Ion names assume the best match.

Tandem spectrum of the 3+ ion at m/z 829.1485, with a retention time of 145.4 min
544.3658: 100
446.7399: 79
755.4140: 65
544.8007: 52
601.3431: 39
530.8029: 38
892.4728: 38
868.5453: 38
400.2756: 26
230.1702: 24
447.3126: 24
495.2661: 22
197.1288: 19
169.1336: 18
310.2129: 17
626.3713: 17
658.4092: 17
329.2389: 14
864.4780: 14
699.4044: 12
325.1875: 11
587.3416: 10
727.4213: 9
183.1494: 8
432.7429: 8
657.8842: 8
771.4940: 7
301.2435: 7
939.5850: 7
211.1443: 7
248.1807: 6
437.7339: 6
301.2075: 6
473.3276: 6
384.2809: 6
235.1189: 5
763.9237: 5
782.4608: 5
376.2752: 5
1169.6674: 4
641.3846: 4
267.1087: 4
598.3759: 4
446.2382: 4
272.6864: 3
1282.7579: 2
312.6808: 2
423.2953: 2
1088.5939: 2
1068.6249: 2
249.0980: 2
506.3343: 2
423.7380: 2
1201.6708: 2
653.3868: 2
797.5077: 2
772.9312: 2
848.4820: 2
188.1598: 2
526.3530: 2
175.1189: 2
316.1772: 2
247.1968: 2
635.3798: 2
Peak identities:
447.3126: y2 +K[+229.1629]A
544.3658: y3 +P
272.6864: y3++
658.4092: y4 +N
771.4940: y5 +L
868.5453: y6 +P
939.5850: y7 +A
1068.6249: y8 +E
1169.6674: y9 +T
1282.7579: y10 +L
329.2389: b1 +[+229.1629]-V
400.2756: b2 +A
626.3713: b4 +PE
755.4140: b5 +E
892.4728: b6 +H
446.7399: b6++
495.2661: b7++ +P
526.3530: y3-H2O
641.3846: y4-NH3
437.7339: b6-H2O++
301.2435: a1
598.3759: a4
727.4213: a5
864.4780: a6
183.1494: PL-CO internal
211.1443: PL internal
235.1189: HP internal
249.0980: EH-H2O internal
267.1087: EH internal
325.1875: PLN internal
230.1702: tag ion
Proposed sequence: [+229.1629]-VAPEEHPTLLTEAPLNPK[+229.1629]A (confidence 0.90)
Modifications: a TMT 6/10/11-plex tag on the N-terminus and a TMT 6/10/11-plex tag on K18 | Precursor error: +9.8 ppm | Intensity explained: 66% | Bond coverage: 15 of 18 | Cleavage: one end was not made by the enzyme | Stretches of unproven order: P3-E4, T8-L9, K18-A19

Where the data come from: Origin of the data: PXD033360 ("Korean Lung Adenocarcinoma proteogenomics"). Biological source: Homo sapiens. Sample conditions: material: lung tissue; clinical group: never-smoker lung adenocarcinoma without EGFR or ALK alteration; extract: tryptic peptides, high-pH reversed-phase fraction, global proteome; fraction: 12. Digestion: trypsin. Instrument: Q Exactive, HCD.